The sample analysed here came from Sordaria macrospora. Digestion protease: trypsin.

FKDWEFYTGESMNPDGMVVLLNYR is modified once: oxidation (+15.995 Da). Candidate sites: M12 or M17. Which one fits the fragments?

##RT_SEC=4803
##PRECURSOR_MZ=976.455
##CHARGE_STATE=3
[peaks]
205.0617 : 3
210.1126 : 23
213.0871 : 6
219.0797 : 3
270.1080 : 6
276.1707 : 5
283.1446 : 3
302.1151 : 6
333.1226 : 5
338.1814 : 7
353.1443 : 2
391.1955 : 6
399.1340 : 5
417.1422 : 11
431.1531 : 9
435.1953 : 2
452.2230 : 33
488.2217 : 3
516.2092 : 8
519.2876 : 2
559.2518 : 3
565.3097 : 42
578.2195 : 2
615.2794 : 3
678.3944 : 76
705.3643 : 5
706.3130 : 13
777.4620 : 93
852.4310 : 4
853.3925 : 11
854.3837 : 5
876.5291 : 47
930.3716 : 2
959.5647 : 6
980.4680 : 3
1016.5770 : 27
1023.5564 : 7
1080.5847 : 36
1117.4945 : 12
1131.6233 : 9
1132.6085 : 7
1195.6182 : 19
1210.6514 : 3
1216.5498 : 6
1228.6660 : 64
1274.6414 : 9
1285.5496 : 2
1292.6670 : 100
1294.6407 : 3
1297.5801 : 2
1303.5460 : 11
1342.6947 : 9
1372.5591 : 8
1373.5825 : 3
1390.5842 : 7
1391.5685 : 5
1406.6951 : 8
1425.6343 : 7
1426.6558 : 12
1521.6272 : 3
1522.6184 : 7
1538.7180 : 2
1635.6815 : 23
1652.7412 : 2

Supporting ion data: y9 at 1080.5847, y11 at 1292.6670 and b13 at 1635.6815. Fit: M17, not M12. The modification resides on M17; written in full, FKDWEFYTGESMNPDGM(+15.99)VVLLNYR.

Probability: 99%
Ions assigned: 1292.67 y11 | 777.46 y6 | 678.39 y5 | 1228.67 y11-CH4SO | 876.53 y7 | 565.31 y4 | 1080.58 y9 | 452.22 y3 | 1635.68 b13 | 1195.62 y10 | 706.31 b5 | 1117.49 b8 | 417.14 int(PDGM(+15.99)) | 853.39 b6 | 1303.55 b10 | 1274.64 y11-H2O | 431.15 int(DWE) | 516.21 int(PDGM(+15.99)V) | 1406.70 y12 | 1372.56 b11-H2O | 1023.56 y8 | 338.18 y2 | 1390.58 b11 | 302.12 int(DW) | 391.20 b3 | 270.11 int(PDG) | 213.09 int(PD) | 959.56 y8-CH4SO | 333.12 int(SMN) | 276.17 b2 | 559.25 b8++ | 219.08 int(SM) | 1521.63 b12 | 205.06 int(GM(+15.99)) | 1373.58 b11-NH3 | 615.28 int(PDGM(+15.99)VV) | 435.20 y3-NH3 | 1285.55 b10-H2O | 578.22 int(DWEF)